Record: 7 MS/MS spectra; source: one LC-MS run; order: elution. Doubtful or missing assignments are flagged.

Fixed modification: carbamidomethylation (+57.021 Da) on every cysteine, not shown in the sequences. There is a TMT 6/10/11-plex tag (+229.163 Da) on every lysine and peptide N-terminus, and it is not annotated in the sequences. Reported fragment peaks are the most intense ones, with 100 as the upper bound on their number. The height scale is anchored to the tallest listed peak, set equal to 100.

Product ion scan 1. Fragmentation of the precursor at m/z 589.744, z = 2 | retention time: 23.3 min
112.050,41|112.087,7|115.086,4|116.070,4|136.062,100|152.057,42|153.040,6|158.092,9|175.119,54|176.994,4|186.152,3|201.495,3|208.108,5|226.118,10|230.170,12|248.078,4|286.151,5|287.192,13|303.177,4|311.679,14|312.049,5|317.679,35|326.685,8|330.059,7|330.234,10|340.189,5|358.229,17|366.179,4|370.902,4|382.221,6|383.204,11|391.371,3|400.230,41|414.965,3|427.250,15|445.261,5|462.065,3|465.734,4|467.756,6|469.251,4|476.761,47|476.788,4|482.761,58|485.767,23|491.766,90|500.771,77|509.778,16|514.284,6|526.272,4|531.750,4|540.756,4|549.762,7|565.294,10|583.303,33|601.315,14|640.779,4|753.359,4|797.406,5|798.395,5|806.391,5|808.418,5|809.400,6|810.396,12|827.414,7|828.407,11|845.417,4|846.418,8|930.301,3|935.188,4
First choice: GASS[Phospho]S[Phospho]PQR (0.70) / GAS[Phospho]SS[Phospho]PQR (0.30)
The doubt is over which residue is modified.
Protein: Serine/arginine repetitive matrix protein 1 (SRRM1, Q8IYB3)
Fragment matches (top candidate): 112.087 -> imm(R-17); 158.092 -> y1-17; 175.119 -> y1; 230.170 -> intact tag; 286.151 -> y2-17; 287.192 -> b1; 303.177 -> y2; 330.234 -> a2; 358.229 -> b2; 382.221 -> y3-18; 383.204 -> y3-17; 400.230 -> y3; 427.250 -> b3-18; 445.261 -> b3; 469.251 -> y4-98; 514.284 -> b4-98; 540.756 -> prec-98^2+

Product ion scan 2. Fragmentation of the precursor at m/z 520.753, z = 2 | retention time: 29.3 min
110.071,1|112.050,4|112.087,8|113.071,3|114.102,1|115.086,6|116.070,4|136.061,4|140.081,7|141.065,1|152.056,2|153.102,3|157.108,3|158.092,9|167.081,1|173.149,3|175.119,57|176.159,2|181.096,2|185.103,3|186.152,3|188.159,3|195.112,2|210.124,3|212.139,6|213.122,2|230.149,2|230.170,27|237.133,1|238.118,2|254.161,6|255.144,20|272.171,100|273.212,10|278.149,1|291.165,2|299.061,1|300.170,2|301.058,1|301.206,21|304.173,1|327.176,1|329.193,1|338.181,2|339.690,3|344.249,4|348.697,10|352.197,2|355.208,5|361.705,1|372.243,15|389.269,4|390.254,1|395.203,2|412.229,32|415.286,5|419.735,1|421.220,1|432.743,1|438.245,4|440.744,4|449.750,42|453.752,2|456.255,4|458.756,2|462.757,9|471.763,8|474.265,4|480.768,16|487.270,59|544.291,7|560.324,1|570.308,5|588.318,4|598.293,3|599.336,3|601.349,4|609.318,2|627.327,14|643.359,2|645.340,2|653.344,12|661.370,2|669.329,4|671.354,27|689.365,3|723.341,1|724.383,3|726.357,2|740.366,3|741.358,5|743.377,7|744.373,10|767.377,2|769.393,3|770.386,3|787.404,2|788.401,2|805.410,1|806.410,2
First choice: AADTT[Phospho]PR (0.99)
Chemical formula: C37[13C]4H71N11[15N]O17P
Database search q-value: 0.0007
Fragment matches: 112.087 -> imm(R-17); 157.108 -> y1-18; 158.092 -> y1-17; 175.119 -> y1; 230.170 -> intact tag; 254.161 -> y2-18; 255.144 -> y2-17; 272.171 -> y2; 273.212 -> a1; 301.206 -> b1; 344.249 -> a2; 355.208 -> y3-98; 372.243 -> b2; 456.255 -> y4-98; 471.763 -> prec-98^2+; 487.270 -> b3; 560.324 -> a4; 570.308 -> b4-18; 588.318 -> b4; 671.354 -> b5-98

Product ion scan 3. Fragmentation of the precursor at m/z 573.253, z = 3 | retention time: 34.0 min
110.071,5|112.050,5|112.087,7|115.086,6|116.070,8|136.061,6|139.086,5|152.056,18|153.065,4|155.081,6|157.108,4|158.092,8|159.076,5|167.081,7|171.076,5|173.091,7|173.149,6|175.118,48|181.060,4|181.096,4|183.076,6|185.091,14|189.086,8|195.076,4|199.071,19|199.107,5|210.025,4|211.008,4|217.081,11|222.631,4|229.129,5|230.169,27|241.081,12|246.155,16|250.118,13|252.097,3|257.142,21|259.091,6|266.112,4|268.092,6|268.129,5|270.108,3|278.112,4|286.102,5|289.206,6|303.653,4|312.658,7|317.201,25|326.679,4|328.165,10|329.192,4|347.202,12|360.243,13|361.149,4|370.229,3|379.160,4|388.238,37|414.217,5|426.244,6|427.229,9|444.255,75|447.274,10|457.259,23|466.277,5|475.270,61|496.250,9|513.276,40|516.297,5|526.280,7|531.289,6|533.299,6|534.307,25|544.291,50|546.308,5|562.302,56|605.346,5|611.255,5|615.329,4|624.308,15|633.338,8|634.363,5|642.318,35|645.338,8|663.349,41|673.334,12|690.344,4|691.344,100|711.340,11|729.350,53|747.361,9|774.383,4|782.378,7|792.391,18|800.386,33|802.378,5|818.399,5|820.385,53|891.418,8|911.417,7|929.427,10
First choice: SASSEEASES[Phospho]PTAR (0.99)
Chemical formula: C62[13C]4H110N18[15N]O32P
Protein: BCL-6 corepressor-like protein 1 (BCORL1, Q5H9F3)
Fragment matches: 112.087 -> imm(R-17); 155.081 -> int(TA-18); 157.108 -> y1-18; 158.092 -> y1-17; 159.076 -> int(AS); 173.091 -> int(TA); 175.118 -> y1; 181.096 -> int(PT-18); 189.086 -> int(SE-28); 199.071 -> int(SE-18); 199.107 -> int(PT); 217.081 -> int(SE); 222.631 -> y4^2+; 229.129 -> y2-17; 230.169 -> intact tag; 241.081 -> int(EE-18); 246.155 -> y2; 257.142 -> y5-98^2+; 259.091 -> int(EE); 289.206 -> a1; 317.201 -> b1; 329.192 -> y3-18; 347.202 -> y3; 360.243 -> a2; 370.229 -> b2-18; 388.238 -> b2; 426.244 -> y4-18; 427.229 -> y4-17; 444.255 -> y4; 447.274 -> a3; 457.259 -> b3-18; 475.270 -> b3; 513.276 -> y5-98; 534.307 -> a4; 544.291 -> b4-18; 562.302 -> b4; 611.255 -> y5; 642.318 -> y6-98; 663.349 -> a5; 673.334 -> b5-18; 691.344 -> b5; 729.350 -> y7-98; 792.391 -> a6; 800.386 -> y8-98; 802.378 -> b6-18; 820.385 -> b6; 891.418 -> b7; 929.427 -> y9-98

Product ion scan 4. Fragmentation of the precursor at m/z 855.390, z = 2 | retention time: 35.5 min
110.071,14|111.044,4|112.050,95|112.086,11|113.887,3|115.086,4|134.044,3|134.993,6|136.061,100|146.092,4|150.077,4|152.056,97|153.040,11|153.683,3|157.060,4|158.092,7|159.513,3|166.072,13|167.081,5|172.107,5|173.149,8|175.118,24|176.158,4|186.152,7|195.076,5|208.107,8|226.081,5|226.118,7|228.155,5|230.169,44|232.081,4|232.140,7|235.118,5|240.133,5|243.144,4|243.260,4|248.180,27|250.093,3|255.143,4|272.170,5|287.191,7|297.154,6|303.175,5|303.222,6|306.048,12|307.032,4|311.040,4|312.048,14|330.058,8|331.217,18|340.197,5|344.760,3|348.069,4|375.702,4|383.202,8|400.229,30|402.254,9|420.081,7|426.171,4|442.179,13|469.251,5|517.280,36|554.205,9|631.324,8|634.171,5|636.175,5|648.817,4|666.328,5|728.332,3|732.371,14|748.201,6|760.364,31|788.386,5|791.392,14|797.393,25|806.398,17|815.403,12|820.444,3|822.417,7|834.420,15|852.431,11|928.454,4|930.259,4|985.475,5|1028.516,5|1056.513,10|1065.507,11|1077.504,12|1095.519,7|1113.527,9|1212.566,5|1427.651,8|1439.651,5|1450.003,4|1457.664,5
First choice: TADGGEPAGASS[Phospho]PAGR (0.95)
Chemical formula: C63[13C]4H110N20[15N]O29P
Protein: Isoform 5 of Regulator of G-protein signaling 20 (RGS20, O76081-6)
Fragment matches: 112.086 -> imm(R-17); 158.092 -> y1-17; 175.118 -> y1; 226.118 -> int(PAG); 230.169 -> intact tag; 232.140 -> y2; 297.154 -> int(PAGA); 303.175 -> y3; 303.222 -> a1; 331.217 -> b1; 383.202 -> y4-17; 400.229 -> y4; 402.254 -> b2; 469.251 -> y5-98; 517.280 -> b3; 631.324 -> b5; 732.371 -> a6; 760.364 -> b6; 806.398 -> prec-98^2+; 852.431 -> y10-98; 928.454 -> b8; 985.475 -> b9; 1028.516 -> a10; 1056.513 -> b10; 1095.519 -> y13-98; 1212.566 -> b12-98

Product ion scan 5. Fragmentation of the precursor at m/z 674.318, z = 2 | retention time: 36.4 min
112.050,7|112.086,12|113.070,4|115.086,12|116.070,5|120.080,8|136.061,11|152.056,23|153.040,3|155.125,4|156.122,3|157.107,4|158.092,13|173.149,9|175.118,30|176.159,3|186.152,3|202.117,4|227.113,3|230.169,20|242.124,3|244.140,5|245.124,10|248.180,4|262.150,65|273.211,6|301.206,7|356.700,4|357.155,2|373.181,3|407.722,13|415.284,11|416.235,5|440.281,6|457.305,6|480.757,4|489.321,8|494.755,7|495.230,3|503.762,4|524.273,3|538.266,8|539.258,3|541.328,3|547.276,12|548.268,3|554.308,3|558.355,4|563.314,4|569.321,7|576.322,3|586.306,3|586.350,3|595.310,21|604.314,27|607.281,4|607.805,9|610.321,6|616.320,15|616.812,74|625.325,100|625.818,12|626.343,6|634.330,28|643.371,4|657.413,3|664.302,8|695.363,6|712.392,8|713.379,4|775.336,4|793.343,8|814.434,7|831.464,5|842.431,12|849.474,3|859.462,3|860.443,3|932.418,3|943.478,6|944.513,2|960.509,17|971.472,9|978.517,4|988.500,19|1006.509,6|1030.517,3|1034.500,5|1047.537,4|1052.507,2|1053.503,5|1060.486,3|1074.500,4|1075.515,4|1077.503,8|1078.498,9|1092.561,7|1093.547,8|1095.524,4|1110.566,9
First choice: AREGS[Phospho]FESR (0.95)
Chemical formula: C50[13C]4H88N16[15N]O21P
Protein: 1-phosphatidylinositol 4,5-bisphosphate phosphodiesterase gamma-1 (PLCG1, P19174)
Fragment matches: 112.086 -> imm(R-17); 120.080 -> imm(F); 157.107 -> y1-18; 158.092 -> y1-17; 175.118 -> y1; 230.169 -> intact tag; 244.140 -> y2-18; 245.124 -> y2-17; 262.150 -> y2; 273.211 -> a1; 301.206 -> b1; 356.700 -> b5-98^2+; 373.181 -> y3-18; 440.281 -> b2-17; 457.305 -> b2; 494.755 -> b7-98^2+; 538.266 -> y4; 558.355 -> a3; 569.321 -> b3-17; 586.350 -> b3; 607.281 -> y5-98; 625.325 -> prec-98^2+; 626.343 -> b4-17; 643.371 -> b4; 664.302 -> y6-98; 712.392 -> b5-98; 793.343 -> b5-17; 859.462 -> b6-98; 988.500 -> b7-98

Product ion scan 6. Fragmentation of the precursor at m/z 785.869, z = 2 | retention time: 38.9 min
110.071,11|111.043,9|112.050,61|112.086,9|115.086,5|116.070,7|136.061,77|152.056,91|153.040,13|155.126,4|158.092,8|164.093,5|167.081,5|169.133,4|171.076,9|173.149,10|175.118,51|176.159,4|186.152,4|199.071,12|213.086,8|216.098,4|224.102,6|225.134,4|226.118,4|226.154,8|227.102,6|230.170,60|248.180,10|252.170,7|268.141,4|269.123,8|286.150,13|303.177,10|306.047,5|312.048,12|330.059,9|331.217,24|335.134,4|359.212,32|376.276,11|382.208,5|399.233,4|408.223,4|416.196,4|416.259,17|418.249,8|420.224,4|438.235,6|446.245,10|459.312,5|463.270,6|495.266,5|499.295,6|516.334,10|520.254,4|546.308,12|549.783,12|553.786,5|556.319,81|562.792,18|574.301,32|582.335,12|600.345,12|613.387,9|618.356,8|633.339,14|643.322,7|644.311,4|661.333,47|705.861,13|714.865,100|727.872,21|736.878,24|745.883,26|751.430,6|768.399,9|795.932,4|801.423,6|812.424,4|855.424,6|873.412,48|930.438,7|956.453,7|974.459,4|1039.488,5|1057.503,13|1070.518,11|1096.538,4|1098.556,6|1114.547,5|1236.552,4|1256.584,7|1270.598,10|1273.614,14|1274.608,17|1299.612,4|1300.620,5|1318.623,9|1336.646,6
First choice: ESQSPDTT[Phospho]IQR (0.98)
Chemical formula: C58[13C]4H105N17[15N]O27P
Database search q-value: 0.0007
Protein: Transportin-1 (TNPO1, Q92973)
Fragment matches: 112.086 -> imm(R-17); 158.092 -> y1-17; 175.118 -> y1; 230.170 -> intact tag; 286.150 -> y2-17; 303.177 -> y2; 331.217 -> a1; 359.212 -> b1; 399.233 -> y3-17; 416.259 -> y3; 418.249 -> a2; 446.245 -> b2; 499.295 -> y4-98; 546.308 -> a3; 574.301 -> b3; 600.345 -> y5-98; 633.339 -> a4; 643.322 -> b4-18; 644.311 -> b4-17; 661.333 -> b4; 736.878 -> prec-98^2+; 812.424 -> y7-98; 873.412 -> b6; 956.453 -> b7-18; 974.459 -> b7; 1057.503 -> b8-98; 1114.547 -> y10-98

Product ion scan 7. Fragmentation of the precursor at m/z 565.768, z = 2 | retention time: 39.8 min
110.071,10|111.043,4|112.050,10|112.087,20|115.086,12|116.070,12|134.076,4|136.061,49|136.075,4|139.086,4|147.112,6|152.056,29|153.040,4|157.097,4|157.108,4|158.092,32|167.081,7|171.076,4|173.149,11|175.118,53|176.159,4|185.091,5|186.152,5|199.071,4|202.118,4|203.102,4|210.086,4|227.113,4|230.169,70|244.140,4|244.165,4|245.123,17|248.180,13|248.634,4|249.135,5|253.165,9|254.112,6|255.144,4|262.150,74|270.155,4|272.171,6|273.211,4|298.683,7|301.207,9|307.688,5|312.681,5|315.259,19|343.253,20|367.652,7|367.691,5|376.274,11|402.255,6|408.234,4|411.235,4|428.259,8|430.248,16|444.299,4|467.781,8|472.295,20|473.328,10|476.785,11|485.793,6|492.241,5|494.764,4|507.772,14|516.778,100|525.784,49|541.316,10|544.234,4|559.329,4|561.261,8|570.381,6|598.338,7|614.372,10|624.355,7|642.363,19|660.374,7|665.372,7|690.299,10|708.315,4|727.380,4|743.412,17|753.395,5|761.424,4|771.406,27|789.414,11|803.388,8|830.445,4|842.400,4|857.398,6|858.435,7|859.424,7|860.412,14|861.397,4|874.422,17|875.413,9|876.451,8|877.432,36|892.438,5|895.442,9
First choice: LES[Phospho]TESR (0.75) / LEST[Phospho]ESR (0.10) / LESTES[Phospho]R (0.10)
The doubt is over which residue is modified.
Protein: Prelamin-A/C (LMNA, P02545)
Fragment matches (top candidate): 112.087 -> imm(R-17); 157.108 -> y1-18; 158.092 -> y1-17; 175.118 -> y1; 230.169 -> intact tag; 244.140 -> y2-18; 245.123 -> y2-17; 262.150 -> y2; 315.259 -> a1; 343.253 -> b1; 444.299 -> a2; 472.295 -> b2; 492.241 -> y4; 516.778 -> prec-98^2+; 541.316 -> b3-98; 561.261 -> y5-98; 642.363 -> b4-98; 690.299 -> y6-98; 771.406 -> b5-98; 858.435 -> b6-98

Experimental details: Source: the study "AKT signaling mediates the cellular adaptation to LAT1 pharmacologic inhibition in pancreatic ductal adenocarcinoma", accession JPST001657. Origin (species): Homo sapiens. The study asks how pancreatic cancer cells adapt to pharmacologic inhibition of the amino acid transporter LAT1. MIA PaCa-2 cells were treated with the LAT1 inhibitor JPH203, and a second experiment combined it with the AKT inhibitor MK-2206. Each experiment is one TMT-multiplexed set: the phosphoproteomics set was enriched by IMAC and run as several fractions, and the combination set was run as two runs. Cell lysates digested, labelled with tandem mass tags, phosphopeptides enriched by immobilized metal affinity chromatography (stepwise elution fractions); LC-MS/MS on a Q Exactive with MS2-based TMT quantitation. Proteolysis was carried out with trypsin. Mass spectrometer used: Q Exactive.